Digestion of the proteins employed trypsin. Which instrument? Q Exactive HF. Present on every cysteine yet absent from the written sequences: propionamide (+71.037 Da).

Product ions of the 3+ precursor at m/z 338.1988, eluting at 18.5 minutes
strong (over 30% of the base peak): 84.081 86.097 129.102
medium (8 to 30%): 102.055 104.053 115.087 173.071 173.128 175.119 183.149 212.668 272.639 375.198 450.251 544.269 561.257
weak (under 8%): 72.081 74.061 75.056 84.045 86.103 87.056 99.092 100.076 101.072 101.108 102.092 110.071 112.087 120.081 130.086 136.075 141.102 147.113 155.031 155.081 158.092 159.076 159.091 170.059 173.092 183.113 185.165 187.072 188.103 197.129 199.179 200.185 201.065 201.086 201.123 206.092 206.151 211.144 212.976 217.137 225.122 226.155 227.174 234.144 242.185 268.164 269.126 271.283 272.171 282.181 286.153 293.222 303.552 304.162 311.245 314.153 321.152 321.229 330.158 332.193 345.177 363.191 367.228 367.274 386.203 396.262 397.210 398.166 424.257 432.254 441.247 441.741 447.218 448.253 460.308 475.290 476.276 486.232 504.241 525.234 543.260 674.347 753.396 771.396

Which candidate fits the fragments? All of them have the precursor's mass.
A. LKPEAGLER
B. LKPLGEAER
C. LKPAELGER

B.

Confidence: 99%
What each peak is:
  84.045 imm(E-H2O)
  84.081 imm(K-NH3)
  86.097 imm(L/I)
  101.108 imm(K)
  102.055 imm(E)
  112.087 imm(R-NH3)
  158.092 y1-NH3
  159.076 GE-CO internal
  173.092 EA-CO internal
  175.119 y1
  183.149 PL-CO internal
  187.072 GE internal
  188.103 y3++
  201.086 EA internal
  211.144 PL internal
  226.155 KP internal
  242.185 b2
  268.164 PLG internal
  286.153 y2-H2O
  304.162 y2
  311.245 a3
  321.229 b3-H2O
  332.193 parent-H2O+++
  375.198 y3
  386.203 y7++
  396.262 KPLG internal
  397.210 PLGE internal
  441.247 y8-H2O++
  441.741 y8-NH3++
  450.251 y8++
  486.232 y4-H2O
  504.241 y4
  561.257 y5
  674.347 y6
  771.396 y7